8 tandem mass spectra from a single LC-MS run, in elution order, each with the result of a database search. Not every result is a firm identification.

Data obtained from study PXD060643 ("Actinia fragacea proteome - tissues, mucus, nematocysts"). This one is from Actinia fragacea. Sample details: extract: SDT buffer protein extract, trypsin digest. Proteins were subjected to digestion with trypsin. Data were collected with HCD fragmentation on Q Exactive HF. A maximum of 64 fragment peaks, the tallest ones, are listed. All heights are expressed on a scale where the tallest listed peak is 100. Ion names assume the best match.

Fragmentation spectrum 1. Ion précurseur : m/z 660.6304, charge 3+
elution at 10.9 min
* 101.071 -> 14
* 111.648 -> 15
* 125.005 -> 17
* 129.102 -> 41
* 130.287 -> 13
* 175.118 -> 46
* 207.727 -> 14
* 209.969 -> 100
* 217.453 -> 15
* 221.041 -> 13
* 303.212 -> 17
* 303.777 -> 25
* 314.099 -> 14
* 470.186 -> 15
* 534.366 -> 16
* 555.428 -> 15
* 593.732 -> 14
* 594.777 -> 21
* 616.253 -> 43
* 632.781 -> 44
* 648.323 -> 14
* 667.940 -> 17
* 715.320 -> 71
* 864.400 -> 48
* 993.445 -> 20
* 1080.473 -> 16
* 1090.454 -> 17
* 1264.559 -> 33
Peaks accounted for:
  175.118 y1 +R
  303.212 y2 +K
  648.323 y5 +DTE
  864.400 y7 +SE
  993.445 y8 +E
  1080.473 y9 +S
  1264.559 y11 +PS
  632.781 y11++
  616.253 b5
  715.320 b6 +V
  470.186 b4-NH3
  101.071 imm Q
Peptide candidates:
* KDDQEVPSSESEDTEKR selected as M+1: very high, 99%

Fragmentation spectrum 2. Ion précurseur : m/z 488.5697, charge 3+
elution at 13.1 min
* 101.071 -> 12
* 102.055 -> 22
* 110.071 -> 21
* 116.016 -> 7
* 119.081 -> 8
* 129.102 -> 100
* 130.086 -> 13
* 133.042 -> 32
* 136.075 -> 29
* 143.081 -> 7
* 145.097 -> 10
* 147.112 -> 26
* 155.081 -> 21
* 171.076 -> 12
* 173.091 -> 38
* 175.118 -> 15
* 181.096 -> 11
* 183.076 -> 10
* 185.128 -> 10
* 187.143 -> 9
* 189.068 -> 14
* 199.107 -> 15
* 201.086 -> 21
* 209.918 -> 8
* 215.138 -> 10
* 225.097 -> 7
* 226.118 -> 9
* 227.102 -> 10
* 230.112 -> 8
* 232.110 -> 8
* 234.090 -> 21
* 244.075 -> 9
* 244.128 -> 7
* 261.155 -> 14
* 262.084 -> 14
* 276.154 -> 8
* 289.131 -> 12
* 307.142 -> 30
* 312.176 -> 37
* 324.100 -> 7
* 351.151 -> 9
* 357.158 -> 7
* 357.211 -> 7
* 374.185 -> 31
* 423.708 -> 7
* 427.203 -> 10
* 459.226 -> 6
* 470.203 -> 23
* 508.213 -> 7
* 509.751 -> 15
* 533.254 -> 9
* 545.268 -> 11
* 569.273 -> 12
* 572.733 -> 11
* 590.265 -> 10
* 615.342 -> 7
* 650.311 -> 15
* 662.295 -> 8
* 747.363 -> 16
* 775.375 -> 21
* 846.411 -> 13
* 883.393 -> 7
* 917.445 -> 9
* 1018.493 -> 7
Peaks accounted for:
  147.112 y1 +K
  261.155 y2 +N
  244.128 y4++ +PE
  615.342 y5 +K
  775.375 y6 +C[+57.0215]
  846.411 y7 +A
  423.708 y7++
  917.445 y8 +A
  459.226 y8++
  1018.493 y9 +T
  509.751 y9++
  545.268 y10++ +A
  262.084 b2 +C[+57.0215]T
  129.102 y1-H2O
  130.086 y1-NH3
  244.075 b2-H2O
  357.158 b3-H2O
  133.042 a1
  234.090 a2
  357.211 LATA internal
  102.055 imm E
Peptide candidates:
* C[+57.0215]TLATAAC[+57.0215]KPENK: very high, 99%

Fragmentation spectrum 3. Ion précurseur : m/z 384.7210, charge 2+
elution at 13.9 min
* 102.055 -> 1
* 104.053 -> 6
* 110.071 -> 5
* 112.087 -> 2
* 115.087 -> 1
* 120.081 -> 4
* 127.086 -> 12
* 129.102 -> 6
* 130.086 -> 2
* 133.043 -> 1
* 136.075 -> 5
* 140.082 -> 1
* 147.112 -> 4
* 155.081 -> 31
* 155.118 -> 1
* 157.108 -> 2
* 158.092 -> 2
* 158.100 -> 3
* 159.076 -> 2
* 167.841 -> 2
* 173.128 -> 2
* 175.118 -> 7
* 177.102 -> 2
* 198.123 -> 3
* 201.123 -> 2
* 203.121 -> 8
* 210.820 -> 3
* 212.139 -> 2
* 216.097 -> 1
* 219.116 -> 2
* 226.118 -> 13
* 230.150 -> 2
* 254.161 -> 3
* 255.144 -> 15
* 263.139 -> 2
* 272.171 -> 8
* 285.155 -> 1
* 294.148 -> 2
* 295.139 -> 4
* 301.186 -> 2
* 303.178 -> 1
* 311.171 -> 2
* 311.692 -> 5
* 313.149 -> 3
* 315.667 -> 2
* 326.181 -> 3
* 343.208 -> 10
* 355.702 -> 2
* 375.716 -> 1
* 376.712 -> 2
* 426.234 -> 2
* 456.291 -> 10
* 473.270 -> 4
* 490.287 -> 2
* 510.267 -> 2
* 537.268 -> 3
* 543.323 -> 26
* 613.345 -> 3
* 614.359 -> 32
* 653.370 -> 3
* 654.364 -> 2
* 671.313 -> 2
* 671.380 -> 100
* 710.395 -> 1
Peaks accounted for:
  175.118 y1 +R
  272.171 y2 +P
  343.208 y3 +A
  456.291 y4 +L
  543.323 y5 +S
  614.359 y6 +A
  671.380 y7 +G
  155.081 b2 +PG
  226.118 b3 +A
  313.149 b4 +S
  426.234 b5 +L
  157.108 y1-H2O
  158.092 y1-NH3
  254.161 y2-H2O
  255.144 y2-NH3
  326.181 y3-NH3
  653.370 y7-H2O
  295.139 b4-H2O
  127.086 a2
  198.123 a3
  285.155 a4
  375.716 precursor-H2O++
  159.076 AS internal
  173.128 SL-CO internal
  201.123 SL internal
  216.097 GAS internal
  112.087 imm R-NH3
Peptide candidates:
* PGASLAPR: very high, 99%

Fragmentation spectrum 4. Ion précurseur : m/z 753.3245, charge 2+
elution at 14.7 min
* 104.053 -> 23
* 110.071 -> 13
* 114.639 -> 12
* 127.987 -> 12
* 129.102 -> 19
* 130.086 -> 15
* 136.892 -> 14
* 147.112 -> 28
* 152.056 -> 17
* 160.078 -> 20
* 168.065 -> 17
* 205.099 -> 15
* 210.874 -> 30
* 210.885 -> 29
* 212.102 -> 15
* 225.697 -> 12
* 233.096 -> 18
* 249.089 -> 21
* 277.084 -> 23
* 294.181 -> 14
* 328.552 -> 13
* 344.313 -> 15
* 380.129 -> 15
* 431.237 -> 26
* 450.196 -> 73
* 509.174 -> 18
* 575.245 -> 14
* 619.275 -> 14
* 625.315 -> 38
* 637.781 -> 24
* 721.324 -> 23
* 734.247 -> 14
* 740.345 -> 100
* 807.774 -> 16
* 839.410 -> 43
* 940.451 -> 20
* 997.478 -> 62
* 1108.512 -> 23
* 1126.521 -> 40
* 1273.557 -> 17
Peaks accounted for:
  147.112 y1 +K
  294.181 y2 +F
  431.237 y3 +H
  625.315 y5 +GH
  740.345 y6 +N[+0.9840]
  839.410 y7 +V
  940.451 y8 +T
  997.478 y9 +G
  1126.521 y10 +E
  1273.557 y11 +M[+15.9949]
  233.096 b2 +MT
  380.129 b3 +M[+15.9949]
  509.174 b4 +E
  129.102 y1-H2O
  130.086 y1-NH3
  1108.512 y10-H2O
  205.099 a2
  721.324 precursor-CH4SO++
  249.089 TM[+15.9949] internal
  277.084 M[+15.9949]E internal
  104.053 imm M
  110.071 imm H
Peptide candidates:
* MTM[+15.9949]EGTVN[+0.9840]GHHFK: high, 85%
* M[+15.9949]TMEGTVN[+0.9840]GHHFK: very low, 15%

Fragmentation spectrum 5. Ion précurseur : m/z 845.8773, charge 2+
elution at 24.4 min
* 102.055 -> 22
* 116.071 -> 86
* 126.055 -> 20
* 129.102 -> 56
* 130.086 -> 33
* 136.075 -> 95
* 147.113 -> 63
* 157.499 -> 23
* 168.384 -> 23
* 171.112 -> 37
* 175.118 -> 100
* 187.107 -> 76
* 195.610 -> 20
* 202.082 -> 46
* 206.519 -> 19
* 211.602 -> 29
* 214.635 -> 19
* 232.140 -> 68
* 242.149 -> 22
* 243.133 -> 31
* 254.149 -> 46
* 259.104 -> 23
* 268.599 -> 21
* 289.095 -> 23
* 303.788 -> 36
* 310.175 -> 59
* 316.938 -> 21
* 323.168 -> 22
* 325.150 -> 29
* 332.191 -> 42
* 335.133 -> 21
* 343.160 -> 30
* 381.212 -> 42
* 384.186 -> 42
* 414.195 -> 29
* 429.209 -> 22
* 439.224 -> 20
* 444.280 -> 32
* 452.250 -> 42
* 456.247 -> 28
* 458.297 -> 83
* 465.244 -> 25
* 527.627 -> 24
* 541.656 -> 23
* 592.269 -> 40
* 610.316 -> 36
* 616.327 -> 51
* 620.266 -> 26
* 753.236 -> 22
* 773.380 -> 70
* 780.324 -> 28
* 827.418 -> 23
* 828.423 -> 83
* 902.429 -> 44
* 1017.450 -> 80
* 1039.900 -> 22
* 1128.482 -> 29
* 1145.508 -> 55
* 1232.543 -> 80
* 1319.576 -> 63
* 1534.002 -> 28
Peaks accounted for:
  147.113 y1 +K
  310.175 y2 +Y
  381.212 y3 +A
  452.250 y4 +A
  610.316 y6 +GT
  773.380 y7 +Y
  902.429 y8 +E
  1017.450 y9 +D
  1145.508 y10 +Q
  1232.543 y11 +S
  1319.576 y12 +S
  171.112 b2 +IG
  129.102 y1-H2O
  130.086 y1-NH3
  1128.482 y10-NH3
  259.104 GSN internal
  102.055 imm E
  136.075 imm Y
Peptide candidates:
* IGSNSSQDEYGTAAYK: very high, 99%

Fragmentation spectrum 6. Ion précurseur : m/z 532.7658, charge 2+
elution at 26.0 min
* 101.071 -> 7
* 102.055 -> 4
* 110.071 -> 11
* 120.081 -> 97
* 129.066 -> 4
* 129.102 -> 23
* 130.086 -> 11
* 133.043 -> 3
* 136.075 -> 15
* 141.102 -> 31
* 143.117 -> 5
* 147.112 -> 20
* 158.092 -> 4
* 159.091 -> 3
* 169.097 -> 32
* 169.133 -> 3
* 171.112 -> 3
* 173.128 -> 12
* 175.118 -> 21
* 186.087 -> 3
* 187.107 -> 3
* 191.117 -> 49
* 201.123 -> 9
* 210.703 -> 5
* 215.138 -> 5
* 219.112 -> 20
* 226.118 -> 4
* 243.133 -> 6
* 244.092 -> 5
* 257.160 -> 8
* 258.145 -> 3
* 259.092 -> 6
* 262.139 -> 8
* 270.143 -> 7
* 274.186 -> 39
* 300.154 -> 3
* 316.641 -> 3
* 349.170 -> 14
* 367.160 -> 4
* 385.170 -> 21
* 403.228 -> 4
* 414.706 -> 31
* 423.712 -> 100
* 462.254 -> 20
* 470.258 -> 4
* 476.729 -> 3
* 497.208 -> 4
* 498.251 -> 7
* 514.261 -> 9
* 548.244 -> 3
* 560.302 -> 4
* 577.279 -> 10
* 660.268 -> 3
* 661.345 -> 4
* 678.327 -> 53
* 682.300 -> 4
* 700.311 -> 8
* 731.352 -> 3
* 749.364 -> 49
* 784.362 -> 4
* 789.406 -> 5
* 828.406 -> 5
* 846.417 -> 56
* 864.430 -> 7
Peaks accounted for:
  147.112 y1 +K
  262.139 y2 +D
  349.170 y3 +S
  462.254 y4 +I
  577.279 y5 +D
  678.327 y6 +T
  749.364 y7 +A
  846.417 y8 +P
  423.712 y8++
  219.112 b2 +FA
  129.102 y1-H2O
  130.086 y1-NH3
  731.352 y7-H2O
  828.406 y8-H2O
  414.706 y8-H2O++
  191.117 a2
  141.102 AP-CO internal
  169.097 AP internal
  173.128 IS-CO internal
  201.123 IS internal
  270.143 PAT internal
  385.170 PATD internal
  498.251 PATDI internal
  120.081 imm F
Peptide candidates:
* FAPATDISDK: very high, 99%

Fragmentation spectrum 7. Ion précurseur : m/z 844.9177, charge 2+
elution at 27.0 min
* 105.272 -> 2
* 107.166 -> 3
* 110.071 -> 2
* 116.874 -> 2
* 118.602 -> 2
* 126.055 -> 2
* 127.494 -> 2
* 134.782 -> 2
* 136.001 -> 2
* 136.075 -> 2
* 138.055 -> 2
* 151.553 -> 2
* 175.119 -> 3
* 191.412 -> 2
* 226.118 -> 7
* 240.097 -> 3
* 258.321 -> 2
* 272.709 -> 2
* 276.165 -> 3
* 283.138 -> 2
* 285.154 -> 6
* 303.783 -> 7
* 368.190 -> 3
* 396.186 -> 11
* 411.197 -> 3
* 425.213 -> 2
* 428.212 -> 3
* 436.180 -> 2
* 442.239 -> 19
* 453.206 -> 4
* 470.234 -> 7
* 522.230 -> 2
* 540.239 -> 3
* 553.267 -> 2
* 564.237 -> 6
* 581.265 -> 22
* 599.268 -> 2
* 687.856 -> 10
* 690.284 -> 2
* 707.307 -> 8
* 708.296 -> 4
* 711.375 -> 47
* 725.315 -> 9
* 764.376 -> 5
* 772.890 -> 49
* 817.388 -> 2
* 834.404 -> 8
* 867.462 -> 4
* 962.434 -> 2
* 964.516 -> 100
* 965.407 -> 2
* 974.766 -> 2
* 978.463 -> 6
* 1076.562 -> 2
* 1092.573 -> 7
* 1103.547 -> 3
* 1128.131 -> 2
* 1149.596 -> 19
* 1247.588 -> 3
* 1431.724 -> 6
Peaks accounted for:
  175.119 y1 +R
  442.239 y4 +P[+15.9949]GP
  711.375 y7 +P[+15.9949]GV
  867.462 y9 +GV
  964.516 y10 +P
  1092.573 y11 +Q
  1149.596 y12 +G
  687.856 y14++ +PQ
  1431.724 y15 +G
  772.890 y16++ +P[+15.9949]
  540.239 b6
  725.315 b8 +GQ
  978.463 b11 +PGV
  1247.588 b14 +P[+15.9949]GV
  425.213 y4-NH3
  764.376 y16-NH3++
  240.097 b3-H2O
  522.230 b6-H2O
  707.307 b8-H2O
  708.296 b8-NH3
  226.118 PQ internal
  283.138 GPQ internal
  396.186 P[+15.9949]GPQ internal
  411.197 PQGQ internal
  453.206 P[+15.9949]GPQG internal
  581.265 P[+15.9949]GPQGQ internal
Peptide candidates:
* GSP[+15.9949]GPQGQPGVP[+15.9949]GVP[+15.9949]GPR: moderate, 70%

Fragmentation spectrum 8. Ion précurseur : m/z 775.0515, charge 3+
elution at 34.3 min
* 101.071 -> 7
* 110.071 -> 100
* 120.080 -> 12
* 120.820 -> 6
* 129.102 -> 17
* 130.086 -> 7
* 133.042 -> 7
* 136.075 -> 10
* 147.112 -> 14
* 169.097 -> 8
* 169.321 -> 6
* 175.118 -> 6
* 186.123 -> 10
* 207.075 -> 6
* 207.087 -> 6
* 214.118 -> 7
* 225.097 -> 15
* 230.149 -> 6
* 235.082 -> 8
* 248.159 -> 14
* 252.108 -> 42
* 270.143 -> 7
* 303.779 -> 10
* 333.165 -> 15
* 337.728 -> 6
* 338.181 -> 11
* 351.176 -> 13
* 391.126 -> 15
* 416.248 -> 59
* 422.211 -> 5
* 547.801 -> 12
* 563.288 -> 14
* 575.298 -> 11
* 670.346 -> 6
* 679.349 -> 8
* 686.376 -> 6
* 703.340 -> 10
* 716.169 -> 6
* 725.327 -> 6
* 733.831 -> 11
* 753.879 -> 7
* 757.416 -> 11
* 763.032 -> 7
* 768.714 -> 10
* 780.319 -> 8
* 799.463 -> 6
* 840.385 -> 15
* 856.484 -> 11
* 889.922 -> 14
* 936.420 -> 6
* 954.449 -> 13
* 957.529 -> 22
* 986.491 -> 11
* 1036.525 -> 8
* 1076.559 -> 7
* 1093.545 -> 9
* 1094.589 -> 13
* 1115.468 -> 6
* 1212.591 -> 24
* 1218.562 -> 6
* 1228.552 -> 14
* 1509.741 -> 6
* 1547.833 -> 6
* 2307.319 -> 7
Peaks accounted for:
  147.112 y1 +K
  248.159 y2 +T
  416.248 y4 +PA
  757.416 y7 +NVQ
  856.484 y8 +V
  957.529 y9 +T
  1094.589 y10 +H
  547.801 y10++
  986.491 y18++
  252.108 b2 +HN
  351.176 b3 +V
  422.211 b4 +A
  780.319 b7 +NED
  1115.468 b10 +SFT
  1228.552 b11 +L
  733.831 b13++ +HT
  840.385 b15++ +VN
  889.922 b16++ +V
  129.102 y1-H2O
  130.086 y1-NH3
  230.149 y2-H2O
  235.082 b2-NH3
  333.165 b3-H2O
  725.327 b13-NH3++
  768.714 precursor-H2O+++
  169.097 PA internal
  186.123 NV-CO internal
  214.118 NV internal
  270.143 PAT internal
  338.181 HTV internal
  101.071 imm Q
  110.071 imm H
  120.080 imm F
Peptide candidates:
* HNVANEDSFTLHTVNVQPATK selected as M+1: very high, 99%